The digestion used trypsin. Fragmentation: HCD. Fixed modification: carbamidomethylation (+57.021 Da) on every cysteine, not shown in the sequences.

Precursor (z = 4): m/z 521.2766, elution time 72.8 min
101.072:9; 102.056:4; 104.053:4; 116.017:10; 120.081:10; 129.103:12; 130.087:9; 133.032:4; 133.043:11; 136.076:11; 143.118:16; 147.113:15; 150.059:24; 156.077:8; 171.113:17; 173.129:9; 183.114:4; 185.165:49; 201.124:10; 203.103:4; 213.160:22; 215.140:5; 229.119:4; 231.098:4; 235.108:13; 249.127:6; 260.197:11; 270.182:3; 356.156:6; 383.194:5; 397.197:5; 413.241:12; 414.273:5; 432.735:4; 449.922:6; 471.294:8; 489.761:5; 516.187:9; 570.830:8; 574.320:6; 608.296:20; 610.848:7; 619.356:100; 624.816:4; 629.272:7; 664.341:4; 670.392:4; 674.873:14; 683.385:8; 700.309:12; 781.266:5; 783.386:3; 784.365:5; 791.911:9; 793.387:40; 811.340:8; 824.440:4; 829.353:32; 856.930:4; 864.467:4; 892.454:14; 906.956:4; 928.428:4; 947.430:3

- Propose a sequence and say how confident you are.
  1. VAVTEGCQPSRVQAQGPGLK (prob. 0.99)

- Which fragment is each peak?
  imm. Q 101.072
imm. E 102.056
y1-H2O 129.103
y1-NH3 130.087
imm. C(cam) 133.043
a2 143.118
y1 147.113
b2 171.113
y2 260.197
b3 270.182
y12+++ 413.241
y4 414.273
y5 471.294
y11++ 570.830
y12-NH3++ 610.848
y12++ 619.356
y7 670.392
y13-NH3++ 674.873
y13++ 683.385
y15++ 791.911
y17++ 906.956

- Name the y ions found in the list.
  y1, y2, y4, y5, y7, y11, y12, y13, y15 and y17.

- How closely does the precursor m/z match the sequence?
  A theoretical m/z of 521.2745 puts the error at +4.1 ppm.

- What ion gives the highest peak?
  Peak m/z 619.356 -> y12++: the last 12 residues (PSRVQAQGPGLK), charge 2+.